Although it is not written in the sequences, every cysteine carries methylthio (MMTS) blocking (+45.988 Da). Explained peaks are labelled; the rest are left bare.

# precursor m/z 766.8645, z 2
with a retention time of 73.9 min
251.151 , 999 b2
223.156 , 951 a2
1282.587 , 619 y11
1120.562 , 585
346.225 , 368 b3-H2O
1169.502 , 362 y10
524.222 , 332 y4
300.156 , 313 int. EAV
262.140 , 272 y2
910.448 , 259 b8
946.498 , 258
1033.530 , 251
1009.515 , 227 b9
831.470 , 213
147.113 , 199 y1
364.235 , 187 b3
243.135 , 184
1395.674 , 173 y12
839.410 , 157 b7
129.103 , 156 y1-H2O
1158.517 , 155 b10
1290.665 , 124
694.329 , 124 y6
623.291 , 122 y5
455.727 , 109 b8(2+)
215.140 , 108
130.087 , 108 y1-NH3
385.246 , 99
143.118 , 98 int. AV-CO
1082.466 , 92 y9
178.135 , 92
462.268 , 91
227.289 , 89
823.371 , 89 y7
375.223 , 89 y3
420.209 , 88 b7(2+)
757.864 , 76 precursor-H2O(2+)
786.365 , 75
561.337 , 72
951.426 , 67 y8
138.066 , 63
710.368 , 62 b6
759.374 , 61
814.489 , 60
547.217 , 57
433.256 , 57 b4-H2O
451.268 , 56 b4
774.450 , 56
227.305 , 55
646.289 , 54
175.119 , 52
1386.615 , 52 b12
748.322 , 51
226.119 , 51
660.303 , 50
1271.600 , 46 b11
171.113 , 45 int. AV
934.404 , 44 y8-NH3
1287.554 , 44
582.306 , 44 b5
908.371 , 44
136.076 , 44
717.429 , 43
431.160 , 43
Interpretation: HLLSMQEAVCIDK
Probability correct: 99%
Mods: only the fixed ones; Calculated monoisotopic mass: 1531.7197 Da; Share of listed intensity explained: 70%; Bonds covered: 12 of 12; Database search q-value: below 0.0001; Observed mass: 1531.714 Da; Order not shown by the fragments: none

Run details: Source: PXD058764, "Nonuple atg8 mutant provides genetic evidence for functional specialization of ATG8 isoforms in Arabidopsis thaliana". Origin (species): Arabidopsis thaliana. Proteins were subjected to digestion with trypsin. The spectra come from Orbitrap Exploris 480, and fragmentation was by HCD.